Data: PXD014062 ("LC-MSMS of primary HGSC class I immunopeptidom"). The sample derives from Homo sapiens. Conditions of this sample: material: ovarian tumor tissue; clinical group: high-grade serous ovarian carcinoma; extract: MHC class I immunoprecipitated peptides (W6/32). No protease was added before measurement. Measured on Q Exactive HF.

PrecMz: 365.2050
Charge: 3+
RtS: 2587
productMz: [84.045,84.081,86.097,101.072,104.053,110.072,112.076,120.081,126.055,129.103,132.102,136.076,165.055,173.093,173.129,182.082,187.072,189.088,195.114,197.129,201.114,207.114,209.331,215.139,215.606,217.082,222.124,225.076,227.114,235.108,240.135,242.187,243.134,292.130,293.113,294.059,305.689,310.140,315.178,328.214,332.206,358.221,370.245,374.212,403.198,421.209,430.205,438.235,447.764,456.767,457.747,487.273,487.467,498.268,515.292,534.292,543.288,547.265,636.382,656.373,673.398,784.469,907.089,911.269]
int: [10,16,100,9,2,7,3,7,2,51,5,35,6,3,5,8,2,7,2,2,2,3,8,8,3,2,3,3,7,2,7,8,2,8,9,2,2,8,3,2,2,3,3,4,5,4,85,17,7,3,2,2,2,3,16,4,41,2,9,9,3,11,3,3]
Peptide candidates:
#1 SRADLIKQY	99%
Mods: none
Theoretical neutral mass: 1092.5928 Da
Mass error: +0.4 ppm
Matched intensity: 69%
Bond coverage: 6 of 8
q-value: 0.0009
Observed mass: 1092.593 Da
Peak labels: imm. L/I = 86.097, b4 = 430.205, b5 = 543.288, imm. Y = 136.076, y3 = 438.235, imm. K-NH3 = 84.081, a5 = 515.292, b7 = 784.469, imm. Q-NH3 = 84.045, imm. Q = 101.072, b6 = 656.373, y2-NH3 = 293.113, y2-H2O = 292.130, internal-IK = 242.187, y1 = 182.082, y2 = 310.140, b8-H2O(2+) = 447.764, b2-NH3 = 227.114, y4-NH3 = 534.292, y3-NH3 = 421.209, b4(2+) = 215.606, b3 = 315.178, internal-IKQ = 370.245, b8(2+) = 456.767, internal-AD = 187.072